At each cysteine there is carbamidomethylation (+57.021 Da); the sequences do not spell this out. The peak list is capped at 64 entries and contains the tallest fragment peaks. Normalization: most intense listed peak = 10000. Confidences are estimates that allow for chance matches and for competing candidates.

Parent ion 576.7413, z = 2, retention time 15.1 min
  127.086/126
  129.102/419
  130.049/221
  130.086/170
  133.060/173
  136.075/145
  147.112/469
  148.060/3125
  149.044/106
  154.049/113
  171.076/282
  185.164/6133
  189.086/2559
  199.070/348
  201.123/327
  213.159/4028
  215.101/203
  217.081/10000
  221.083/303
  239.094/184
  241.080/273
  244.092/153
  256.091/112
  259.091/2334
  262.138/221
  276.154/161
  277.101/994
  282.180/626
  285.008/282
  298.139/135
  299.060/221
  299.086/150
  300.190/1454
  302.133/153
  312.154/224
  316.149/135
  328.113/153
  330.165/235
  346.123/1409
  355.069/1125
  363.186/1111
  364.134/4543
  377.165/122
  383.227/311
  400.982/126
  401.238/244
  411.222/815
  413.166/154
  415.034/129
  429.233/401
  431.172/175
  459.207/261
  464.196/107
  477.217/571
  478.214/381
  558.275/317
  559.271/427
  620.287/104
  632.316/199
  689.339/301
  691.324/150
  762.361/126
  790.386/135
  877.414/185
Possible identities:
1. DQM[Oxidation]AATEQDK 0.90
Modifications: oxidation on M3 | Elemental formula: C44H73N13O21S | Calculated mass: 1151.4765 Da | Intensity explained: 4% | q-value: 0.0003 | Residues whose order the peaks leave open: D1-Q2, T6-Q8
Peak assignments: 129.10 is y1-H2O | 130.09 is y1-NH3 | 147.11 is y1 | 244.09 is b2 | 262.14 is y2 | 302.13 is y5-NH3++ | 620.29 is y5 | 691.32 is y6 | 762.36 is y7
Probably mixed in: GSESTGPVTCR [z=2] - 632.32 is y5 | 689.34 is y6 | 790.39 is y7 | 877.41 is y8

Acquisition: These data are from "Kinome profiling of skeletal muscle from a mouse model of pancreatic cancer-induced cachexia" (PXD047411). Organism(s): Mus musculus. The sample: strain: C57BL/6J; material: quadriceps muscle; extract: multiplexed kinase inhibitor bead enrichment. The proteins were cleaved with trypsin. Acquisition details: instrument Q Exactive HF, fragmentation HCD.